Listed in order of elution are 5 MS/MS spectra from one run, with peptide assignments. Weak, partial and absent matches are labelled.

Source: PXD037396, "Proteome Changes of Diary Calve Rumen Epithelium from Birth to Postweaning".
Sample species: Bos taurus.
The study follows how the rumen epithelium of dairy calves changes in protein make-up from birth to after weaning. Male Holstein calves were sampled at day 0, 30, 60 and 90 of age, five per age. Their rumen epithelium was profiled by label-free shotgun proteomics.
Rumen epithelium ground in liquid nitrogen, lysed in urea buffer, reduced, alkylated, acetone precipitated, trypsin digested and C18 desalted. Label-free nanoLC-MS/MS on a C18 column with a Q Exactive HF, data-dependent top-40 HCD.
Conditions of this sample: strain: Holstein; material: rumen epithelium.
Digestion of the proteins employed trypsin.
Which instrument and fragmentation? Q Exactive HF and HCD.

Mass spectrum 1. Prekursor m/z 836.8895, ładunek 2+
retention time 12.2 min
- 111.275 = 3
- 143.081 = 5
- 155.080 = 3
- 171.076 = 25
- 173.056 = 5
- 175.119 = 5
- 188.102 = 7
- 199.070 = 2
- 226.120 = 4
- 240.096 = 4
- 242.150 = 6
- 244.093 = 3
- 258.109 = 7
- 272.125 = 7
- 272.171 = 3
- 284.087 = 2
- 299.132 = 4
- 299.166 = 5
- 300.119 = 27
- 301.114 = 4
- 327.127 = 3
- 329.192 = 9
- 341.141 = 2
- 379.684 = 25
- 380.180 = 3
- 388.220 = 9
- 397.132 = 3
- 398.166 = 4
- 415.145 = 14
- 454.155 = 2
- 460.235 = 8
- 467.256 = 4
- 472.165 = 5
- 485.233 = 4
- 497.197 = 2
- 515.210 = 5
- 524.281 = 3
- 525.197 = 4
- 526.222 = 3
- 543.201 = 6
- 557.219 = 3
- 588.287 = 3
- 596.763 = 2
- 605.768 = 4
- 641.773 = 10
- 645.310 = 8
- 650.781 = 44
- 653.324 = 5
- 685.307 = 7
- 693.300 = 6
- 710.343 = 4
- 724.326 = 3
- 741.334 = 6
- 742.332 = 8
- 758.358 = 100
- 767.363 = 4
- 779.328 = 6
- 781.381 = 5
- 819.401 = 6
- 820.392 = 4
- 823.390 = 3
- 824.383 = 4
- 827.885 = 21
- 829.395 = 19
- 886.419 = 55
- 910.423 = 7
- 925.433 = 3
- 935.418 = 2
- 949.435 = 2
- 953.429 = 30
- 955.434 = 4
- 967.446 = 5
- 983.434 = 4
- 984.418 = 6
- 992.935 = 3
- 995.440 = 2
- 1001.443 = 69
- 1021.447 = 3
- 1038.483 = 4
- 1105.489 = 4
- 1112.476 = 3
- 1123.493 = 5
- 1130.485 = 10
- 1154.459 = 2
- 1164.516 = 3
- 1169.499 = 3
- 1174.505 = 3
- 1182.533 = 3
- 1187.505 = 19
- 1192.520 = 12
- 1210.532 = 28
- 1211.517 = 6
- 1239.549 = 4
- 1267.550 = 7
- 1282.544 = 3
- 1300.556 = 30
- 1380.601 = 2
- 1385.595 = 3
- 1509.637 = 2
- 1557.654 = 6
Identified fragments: no assignments
Peptide matches: no reliable match

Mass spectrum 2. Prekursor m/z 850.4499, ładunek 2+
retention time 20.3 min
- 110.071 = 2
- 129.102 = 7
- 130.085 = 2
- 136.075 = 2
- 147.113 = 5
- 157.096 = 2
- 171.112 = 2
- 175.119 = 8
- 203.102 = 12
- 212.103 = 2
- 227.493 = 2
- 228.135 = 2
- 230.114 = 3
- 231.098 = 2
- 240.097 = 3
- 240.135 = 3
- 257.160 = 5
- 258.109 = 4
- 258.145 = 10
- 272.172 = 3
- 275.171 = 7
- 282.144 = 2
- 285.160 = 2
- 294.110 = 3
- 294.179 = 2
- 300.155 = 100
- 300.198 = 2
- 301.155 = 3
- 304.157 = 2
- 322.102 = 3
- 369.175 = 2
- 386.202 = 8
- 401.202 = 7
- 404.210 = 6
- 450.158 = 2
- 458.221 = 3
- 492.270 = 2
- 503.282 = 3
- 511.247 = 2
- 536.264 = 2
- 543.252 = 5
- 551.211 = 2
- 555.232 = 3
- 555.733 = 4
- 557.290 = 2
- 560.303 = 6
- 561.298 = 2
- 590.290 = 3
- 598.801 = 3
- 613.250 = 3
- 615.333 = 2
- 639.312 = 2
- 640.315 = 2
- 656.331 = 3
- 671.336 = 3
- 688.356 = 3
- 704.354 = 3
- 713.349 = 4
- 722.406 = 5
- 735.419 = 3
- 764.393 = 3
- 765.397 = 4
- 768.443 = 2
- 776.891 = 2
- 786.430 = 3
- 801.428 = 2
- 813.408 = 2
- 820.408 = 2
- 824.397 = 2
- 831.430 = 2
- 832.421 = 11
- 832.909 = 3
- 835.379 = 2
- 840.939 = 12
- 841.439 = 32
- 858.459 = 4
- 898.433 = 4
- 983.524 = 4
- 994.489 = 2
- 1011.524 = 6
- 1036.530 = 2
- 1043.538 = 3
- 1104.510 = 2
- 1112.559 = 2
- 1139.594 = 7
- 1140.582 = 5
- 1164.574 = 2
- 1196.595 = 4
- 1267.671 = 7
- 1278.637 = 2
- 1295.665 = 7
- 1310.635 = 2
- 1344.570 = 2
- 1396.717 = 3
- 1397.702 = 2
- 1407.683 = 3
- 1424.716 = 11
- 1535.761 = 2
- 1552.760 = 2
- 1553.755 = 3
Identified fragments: 147.113 is y1 +K; 275.171 is y2 +Q; 404.210 is y3 +E; 503.282 is y4 +V; 560.303 is y5 +G; 688.356 is y6 +Q; 858.459 is y8 +GL; 1043.538 is y10 +GQ; 543.252 is b4; 656.331 is b5 +L; 713.349 is b6 +G; 898.433 is b8 +QG; 1011.524 is b9 +L; 1139.594 is b10 +Q; 1196.595 is b11 +G; 598.801 is b11++; 1295.665 is b12 +V; 1424.716 is b13 +E; 1552.760 is b14 +Q; 776.891 is b14++; 129.102 is y1-H2O; 130.085 is y1-NH3; 257.160 is y2-H2O; 258.145 is y2-NH3; 386.202 is y3-H2O; 671.336 is y6-NH3; 1267.671 is y12-H2O; 1396.717 is y13-H2O; 1397.702 is y13-NH3; 639.312 is b5-NH3; 824.397 is b7-NH3; 994.489 is b9-NH3; 561.298 is b10-H2O++; 590.290 is b11-NH3++; 1278.637 is b12-NH3; 1407.683 is b13-NH3; 704.354 is b13-NH3++; 1535.761 is b14-NH3; 983.524 is a9; 840.939 is parent-H2O++; 841.439 is parent-NH3++; 157.096 is int GV; 171.112 is int LG; 230.114 is int EQ-CO; 240.097 is int EQ-H2O; 258.109 is int EQ; 282.144 is int ELG-H2O; 300.155 is int ELG; 640.315 is b5-NH3 isotope; 1553.755 is b14 isotope
Peptide matches:
#1 QREELGQGLQGVEQK at M+1, 90%

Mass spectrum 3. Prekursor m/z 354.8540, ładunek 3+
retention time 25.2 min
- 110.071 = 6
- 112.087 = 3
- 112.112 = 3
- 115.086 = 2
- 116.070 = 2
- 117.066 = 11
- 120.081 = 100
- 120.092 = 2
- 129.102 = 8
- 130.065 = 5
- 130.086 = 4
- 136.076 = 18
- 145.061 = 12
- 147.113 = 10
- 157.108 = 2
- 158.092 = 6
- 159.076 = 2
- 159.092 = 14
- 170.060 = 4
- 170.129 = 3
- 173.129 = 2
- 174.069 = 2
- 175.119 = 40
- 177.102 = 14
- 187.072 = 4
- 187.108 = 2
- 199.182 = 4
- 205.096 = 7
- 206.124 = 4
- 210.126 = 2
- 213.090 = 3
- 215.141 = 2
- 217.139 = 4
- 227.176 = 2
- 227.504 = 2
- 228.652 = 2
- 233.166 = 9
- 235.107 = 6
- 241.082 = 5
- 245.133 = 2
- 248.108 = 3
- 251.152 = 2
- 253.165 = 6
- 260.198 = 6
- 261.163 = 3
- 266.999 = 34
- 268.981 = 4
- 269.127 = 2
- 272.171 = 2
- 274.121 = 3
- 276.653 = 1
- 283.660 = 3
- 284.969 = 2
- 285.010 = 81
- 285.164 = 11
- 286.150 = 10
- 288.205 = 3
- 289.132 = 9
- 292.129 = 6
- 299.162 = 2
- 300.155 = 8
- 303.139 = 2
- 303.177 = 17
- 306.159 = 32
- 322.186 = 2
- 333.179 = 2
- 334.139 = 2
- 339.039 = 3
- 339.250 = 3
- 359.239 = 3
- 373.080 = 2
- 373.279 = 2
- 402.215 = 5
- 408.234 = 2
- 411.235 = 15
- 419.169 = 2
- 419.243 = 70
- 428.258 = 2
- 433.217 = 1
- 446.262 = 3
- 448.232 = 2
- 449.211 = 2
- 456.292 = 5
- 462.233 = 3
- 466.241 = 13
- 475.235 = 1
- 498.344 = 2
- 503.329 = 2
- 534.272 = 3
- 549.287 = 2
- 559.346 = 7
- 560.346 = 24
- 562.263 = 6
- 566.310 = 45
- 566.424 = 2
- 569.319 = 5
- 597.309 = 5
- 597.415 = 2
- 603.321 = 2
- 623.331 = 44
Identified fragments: 175.119 is y1 +R; 306.159 is y2 +M; 419.243 is y3 +I; 210.126 is y3++; 566.310 is y4 +F; 283.660 is y4++; 235.107 is b2 +SF; 157.108 is y1-H2O; 158.092 is y1-NH3; 289.132 is y2-NH3; 402.215 is y3-NH3; 549.287 is y4-NH3; 112.087 is Imm-R-NH3; 120.081 is Imm-F; 136.076 is Imm-Y
Peptide matches:
#1 SFVYFIMR, 70%
#2 anything else, 30%

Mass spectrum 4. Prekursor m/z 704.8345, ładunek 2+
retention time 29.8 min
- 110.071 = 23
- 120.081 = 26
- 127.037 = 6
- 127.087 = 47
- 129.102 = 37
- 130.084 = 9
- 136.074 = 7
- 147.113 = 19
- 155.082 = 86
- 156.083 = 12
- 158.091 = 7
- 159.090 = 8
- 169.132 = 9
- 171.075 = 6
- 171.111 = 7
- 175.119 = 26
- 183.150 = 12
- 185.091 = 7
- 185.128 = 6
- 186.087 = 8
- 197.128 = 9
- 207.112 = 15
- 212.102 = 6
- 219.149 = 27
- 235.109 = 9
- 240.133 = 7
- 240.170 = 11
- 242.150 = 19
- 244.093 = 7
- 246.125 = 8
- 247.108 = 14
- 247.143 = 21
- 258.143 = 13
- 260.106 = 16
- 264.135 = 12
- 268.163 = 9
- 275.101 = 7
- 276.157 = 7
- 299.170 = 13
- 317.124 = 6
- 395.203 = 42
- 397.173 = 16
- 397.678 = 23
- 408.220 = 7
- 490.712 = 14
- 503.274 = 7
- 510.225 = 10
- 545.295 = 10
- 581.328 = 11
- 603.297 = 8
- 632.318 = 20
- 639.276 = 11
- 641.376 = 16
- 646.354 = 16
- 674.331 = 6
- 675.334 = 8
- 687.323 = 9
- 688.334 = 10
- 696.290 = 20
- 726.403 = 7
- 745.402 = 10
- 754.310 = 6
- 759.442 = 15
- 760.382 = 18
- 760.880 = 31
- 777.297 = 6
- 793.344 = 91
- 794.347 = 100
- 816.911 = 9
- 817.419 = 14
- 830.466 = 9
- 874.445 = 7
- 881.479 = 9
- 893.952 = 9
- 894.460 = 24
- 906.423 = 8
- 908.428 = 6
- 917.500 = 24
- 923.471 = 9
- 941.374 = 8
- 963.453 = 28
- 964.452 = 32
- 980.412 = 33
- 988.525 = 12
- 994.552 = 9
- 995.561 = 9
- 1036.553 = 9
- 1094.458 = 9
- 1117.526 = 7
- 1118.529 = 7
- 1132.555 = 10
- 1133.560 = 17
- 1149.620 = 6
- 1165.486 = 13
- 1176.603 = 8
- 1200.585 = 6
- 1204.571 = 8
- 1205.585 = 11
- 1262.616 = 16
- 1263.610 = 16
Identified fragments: 147.113 is y1 +K; 276.157 is y2 +E; 503.274 is y4 +NL; 632.318 is y5 +E; 745.402 is y6 +I; 874.445 is y7 +E; 1117.526 is y9 +DQ; 129.102 is y1-H2O; 130.084 is y1-NH3; 258.143 is y2-H2O; 275.101 is b2-NH3; 264.135 is a2; 136.074 is Imm-Y; 1118.529 is y9 isotope
Peptide matches:
#1 QYDQEIENLEK, 90%
Error: +1.9 ppm | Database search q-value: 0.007

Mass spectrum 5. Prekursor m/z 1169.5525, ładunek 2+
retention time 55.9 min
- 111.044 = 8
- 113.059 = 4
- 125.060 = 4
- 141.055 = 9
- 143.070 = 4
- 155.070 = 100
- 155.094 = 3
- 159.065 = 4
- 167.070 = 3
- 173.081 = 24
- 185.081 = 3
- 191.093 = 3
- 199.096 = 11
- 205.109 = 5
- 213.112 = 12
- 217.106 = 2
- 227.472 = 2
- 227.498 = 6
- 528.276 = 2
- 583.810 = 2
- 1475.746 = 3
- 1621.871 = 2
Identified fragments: no assignments
Peptide matches: unidentified